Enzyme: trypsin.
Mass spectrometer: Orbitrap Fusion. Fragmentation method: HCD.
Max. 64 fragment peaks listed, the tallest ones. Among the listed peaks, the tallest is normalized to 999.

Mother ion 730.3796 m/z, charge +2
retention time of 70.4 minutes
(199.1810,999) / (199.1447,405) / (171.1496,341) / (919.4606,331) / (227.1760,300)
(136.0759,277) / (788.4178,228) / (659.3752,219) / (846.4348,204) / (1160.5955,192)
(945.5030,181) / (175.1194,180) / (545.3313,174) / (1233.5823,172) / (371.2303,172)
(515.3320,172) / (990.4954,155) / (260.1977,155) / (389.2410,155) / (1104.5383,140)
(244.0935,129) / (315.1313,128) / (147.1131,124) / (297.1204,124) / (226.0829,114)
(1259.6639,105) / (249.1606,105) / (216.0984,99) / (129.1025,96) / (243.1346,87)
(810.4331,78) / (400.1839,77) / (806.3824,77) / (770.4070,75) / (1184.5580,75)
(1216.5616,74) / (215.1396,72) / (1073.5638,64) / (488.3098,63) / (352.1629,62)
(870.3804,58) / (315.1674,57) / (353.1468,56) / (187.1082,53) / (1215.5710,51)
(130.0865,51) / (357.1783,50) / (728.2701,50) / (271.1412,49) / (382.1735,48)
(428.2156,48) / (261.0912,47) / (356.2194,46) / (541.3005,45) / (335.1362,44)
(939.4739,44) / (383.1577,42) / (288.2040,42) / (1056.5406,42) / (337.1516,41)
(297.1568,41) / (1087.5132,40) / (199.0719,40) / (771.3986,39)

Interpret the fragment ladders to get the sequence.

For the precursor at m/z 730.3796 in charge state 2+, the neutral mass is 1458.745 Da.

The y series goes from the C-terminus, and its starting value is water plus a proton (19.018):
y1 147.1131: +128.0953 = K
y2 260.1977: +113.0846 = L/I
y3 389.2410: +129.0433 = E
y4 488.3098: +99.0688 = V
y5 545.3313: +57.0215 = G
y6 659.3752: +114.0439 = N
y7 788.4178: +129.0426 = E
y8 919.4606: +131.0428 = M
y9 990.4954: +71.0348 = A
y10 1104.5383: +114.0429 = N
y11 1233.5823: +129.0440 = E
Mass difference, last y ion to MH+: 226.17 = possibly L/I + L/I

In the b series, reading runs from the N-terminus and begins at a proton (1.007):
b2 227.1760: +226.1687 = possibly L/I + L/I
b3 356.2194: +129.0434 = E
b5 541.3005: +185.0811 = a gap that could be A + N, or G + Q

That gives <gap 226.1687>ENAMENGVELK; these steps do not settle the rest. Read L as L or I.

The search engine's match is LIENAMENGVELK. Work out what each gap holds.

226.1687: LI, 226.168 by calculation
Its calculated mass is 1458.739 Da, and the precursor gives 1458.745.

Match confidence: near certain
Fragment assignments: 199.1810 a2, 919.4606 y8, 227.1760 b2, 788.4178 y7, 659.3752 y6, 545.3313 y5, 1233.5823 y11, 371.2303 y3-H2O, 990.4954 y9, 260.1977 y2, 389.2410 y3, 1104.5383 y10, 244.0935 int. EN, 315.1313 int. ENA, 147.1131 y1, 297.1204 int. ENA-H2O, 226.0829 int. EN-H2O, 216.0984 int. EN-CO, 129.1025 y1-H2O, 243.1346 int. IE, 400.1839 int. ENGV, 770.4070 y7-H2O, 1216.5616 y11-NH3, 215.1396 int. IE-CO, 488.3098 y4, 1215.5710 y11-H2O, 130.0865 y1-NH3, 357.1783 int. IEN, 271.1412 int. NGV, 428.2156 int. IENA, 261.0912 int. ME, 356.2194 b3, 541.3005 b5, 1087.5132 y10-NH3, 771.3986 y7-NH3